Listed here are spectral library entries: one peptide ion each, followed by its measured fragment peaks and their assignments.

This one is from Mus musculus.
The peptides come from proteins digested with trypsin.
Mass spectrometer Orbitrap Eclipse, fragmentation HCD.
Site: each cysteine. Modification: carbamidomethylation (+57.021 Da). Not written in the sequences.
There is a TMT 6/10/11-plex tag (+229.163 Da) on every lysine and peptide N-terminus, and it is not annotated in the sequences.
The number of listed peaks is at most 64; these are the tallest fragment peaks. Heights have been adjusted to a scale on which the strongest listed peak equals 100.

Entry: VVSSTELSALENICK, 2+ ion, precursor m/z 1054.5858
110.071 4
120.081 3
136.076 2
141.102 2
169.097 3
173.149 4
175.119 6
175.156 2
176.159 4
181.576 5
183.149 3
186.153 5
188.159 6
211.144 2
229.167 2
230.170 100 whole tag
248.181 4
280.111 2
301.244 26 a1
313.244 2
315.259 2
328.255 2
329.238 33 b1
343.254 2
357.177 3 LEN internal
365.219 2
376.276 16 y1
386.260 2
400.312 4 a2
428.307 17 b2
473.328 10
515.339 8 b3
536.306 14 y2
564.334 5
574.376 2 a4
584.360 2 b4-H2O
585.320 2
602.371 6 b4
649.391 4 y3
675.424 2 a5
685.408 3 b5-H2O
698.404 2
699.421 2
703.419 5 b5
732.424 2
763.433 6 y4
804.466 4 a6
814.450 2 b6-H2O
832.461 13 b6
892.475 3 y5
945.545 6 b7
1005.567 2 y6
1006.562 2 y6 M+1
1014.567 3 b8-H2O
1032.576 5 b8
1085.602 3 b9-H2O
1086.607 3 b9-H2O M+1
1103.612 2 b9
1104.615 2 b9 M+1
1133.584 2
1163.627 2 y8
1164.632 3 y8 M+1
1217.700 2
1346.740 2
How sure: almost certain

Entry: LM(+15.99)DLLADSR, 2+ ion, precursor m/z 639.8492
110.071 32
112.087 3 R-NH3 immonium
115.087 3
116.071 4
120.081 5
133.043 3
136.076 4
158.092 10 y1-NH3
175.119 19 y1
181.571 7
181.578 3
183.149 3
188.159 3
227.114 3
230.170 52 whole tag
235.119 5
244.140 4 y2-H2O
245.124 11 y2-NH3
247.197 3
248.181 10
262.151 100 y2
273.212 3
315.259 21 a1
319.172 7
343.254 17 b1
376.276 11
377.238 4
426.291 5 b2-CH4SO
444.302 4
487.307 4
491.281 9
513.334 3
521.231 4
523.344 3
541.318 30 b3-CH4SO
572.293 9
572.811 5
573.344 5
585.355 3
604.365 4
605.316 7 b3
607.851 42 prec-CH4SO++
615.309 11
644.380 3
654.402 16 b4-CH4SO
670.412 3
674.382 16 y6
705.413 3
718.400 6 b4
731.367 4
762.434 5
767.485 11 b5-CH4SO
789.408 5 y7
815.375 4
817.387 4
838.522 5 b6-CH4SO
846.430 4
872.446 6 y8-CH4SO
953.548 30 b7-CH4SO
985.530 4
1056.567 8
1057.566 12
1059.578 7
1060.574 9
How sure: almost certain

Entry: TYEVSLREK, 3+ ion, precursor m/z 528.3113
110.071 54
115.087 6
136.076 22 Y immonium
173.128 8
173.149 7
175.119 10
176.160 6
186.153 6
188.159 9
201.123 5
209.140 6
230.170 100 whole tag
248.181 9
265.118 6
287.192 6
293.113 7
303.223 8 a1
315.259 11
331.218 17 b1
343.254 22
376.276 38 y1
440.225 5
457.252 42
480.805 17 y6++
481.307 18 y6++ M+1
487.308 5 y2-H2O
494.281 21 b2
505.318 29 y2
556.320 7
569.349 13
595.328 12 a3
613.334 12
613.836 13
623.323 51 b3
627.360 9
644.392 21 y3-NH3
677.382 6
677.883 14
704.890 9
706.395 9
712.900 11
713.401 36
713.902 45
722.392 15 b4
732.412 6
757.476 8 y4-NH3
791.412 6 b5-H2O
792.416 6 b5-H2O M+1
809.423 14 b5
819.444 14
844.507 12 y5-NH3
862.486 5
890.481 15
897.514 9
898.516 18
1250.643 6
1251.642 6
1266.665 6
1267.669 10
1268.667 11
1269.666 16
1272.685 7
1273.689 11
1275.683 10
How sure: almost certain